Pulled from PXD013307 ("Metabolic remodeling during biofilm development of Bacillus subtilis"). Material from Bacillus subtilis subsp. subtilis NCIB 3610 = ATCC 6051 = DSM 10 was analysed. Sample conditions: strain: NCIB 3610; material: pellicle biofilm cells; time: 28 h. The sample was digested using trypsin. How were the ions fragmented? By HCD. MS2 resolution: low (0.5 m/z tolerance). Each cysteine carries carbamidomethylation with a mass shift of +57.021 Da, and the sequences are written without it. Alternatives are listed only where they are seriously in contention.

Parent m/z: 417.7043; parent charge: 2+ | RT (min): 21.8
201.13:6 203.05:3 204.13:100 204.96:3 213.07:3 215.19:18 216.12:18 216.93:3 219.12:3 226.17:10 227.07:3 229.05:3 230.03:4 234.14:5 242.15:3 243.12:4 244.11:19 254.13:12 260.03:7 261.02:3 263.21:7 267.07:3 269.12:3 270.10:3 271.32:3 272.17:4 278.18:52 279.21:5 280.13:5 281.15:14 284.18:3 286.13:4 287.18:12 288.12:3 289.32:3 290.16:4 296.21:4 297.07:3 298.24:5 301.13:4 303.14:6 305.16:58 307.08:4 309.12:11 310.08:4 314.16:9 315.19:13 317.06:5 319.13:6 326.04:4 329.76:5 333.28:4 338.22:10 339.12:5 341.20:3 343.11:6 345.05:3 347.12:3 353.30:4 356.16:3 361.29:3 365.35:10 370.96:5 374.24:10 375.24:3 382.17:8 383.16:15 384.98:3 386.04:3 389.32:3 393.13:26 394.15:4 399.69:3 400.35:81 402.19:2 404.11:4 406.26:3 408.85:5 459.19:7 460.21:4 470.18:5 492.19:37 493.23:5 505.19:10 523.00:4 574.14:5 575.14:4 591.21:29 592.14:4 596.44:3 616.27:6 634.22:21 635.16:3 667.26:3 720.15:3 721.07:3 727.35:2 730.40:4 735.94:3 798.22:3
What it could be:
1. NEVVDMK (confidence 95%)
Formula: C34H59N9O13S | Monoisotopic mass: 833.3953 Da | Explained intensity: 23% | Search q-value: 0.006 | Taxon: Bacillus subtilis | Measured neutral mass: 833.394 Da
Marked peaks: 226.17 -> b2-H2O, 244.11 -> b2, 278.18 -> y2, 315.19 -> a3, 343.11 -> b3, 393.13 -> y3, 394.15 -> y3 M+1, 492.19 -> y4, 493.23 -> y4 M+1, 591.21 -> y5, 592.14 -> y5 M+1